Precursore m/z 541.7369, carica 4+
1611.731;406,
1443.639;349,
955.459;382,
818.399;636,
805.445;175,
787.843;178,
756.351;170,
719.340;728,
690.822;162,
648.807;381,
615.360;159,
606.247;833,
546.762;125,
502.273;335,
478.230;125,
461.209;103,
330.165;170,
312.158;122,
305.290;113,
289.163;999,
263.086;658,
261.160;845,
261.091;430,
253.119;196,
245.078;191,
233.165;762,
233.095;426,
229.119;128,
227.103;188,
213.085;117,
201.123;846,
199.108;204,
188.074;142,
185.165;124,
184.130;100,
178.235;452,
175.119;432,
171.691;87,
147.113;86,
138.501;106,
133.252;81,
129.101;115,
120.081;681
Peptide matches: {"MEDLTMM[Oxidation]FGHHVISDDNR": 0.65, "MEDLTM[Oxidation]MFGHHVISDDNR": 0.30}
Positional isomers that this scan does not fully resolve.
Protein: Centrosomin isoform X1 (LOC113501081, A0A7E5WBV2); Precursor neutral mass: 2162.918 Da
Peak assignments, assuming the first: 120.081 -> imm(F), 175.119 -> y1, 201.123 -> int. IS, 229.119 -> int. DL, 233.095 -> a2, 245.078 -> int. ED, 261.091 -> b2, 289.163 -> y2, 330.165 -> int. DLT, 461.209 -> int. DLTM, 478.230 -> y8++, 546.762 -> y9++, 606.247 -> y5, 648.807 -> y11++, 787.843 -> y13++, 818.399 -> y7, 955.459 -> y8, 1443.639 -> y12, 1611.731 -> y14-CH4SO

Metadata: Species in the dataset: Spodoptera frugiperda and Trichoplusia ni. Sample details: strain: High Five; material: cells; extract: tryptic peptides, high pH reversed-phase prefractionated; method: MaxQuant Andromeda peak list, HCD FTMS. Proteins were digested with trypsin. Multiply charged fragments may be listed at their singly charged m/z, since the data were charge-deconvoluted.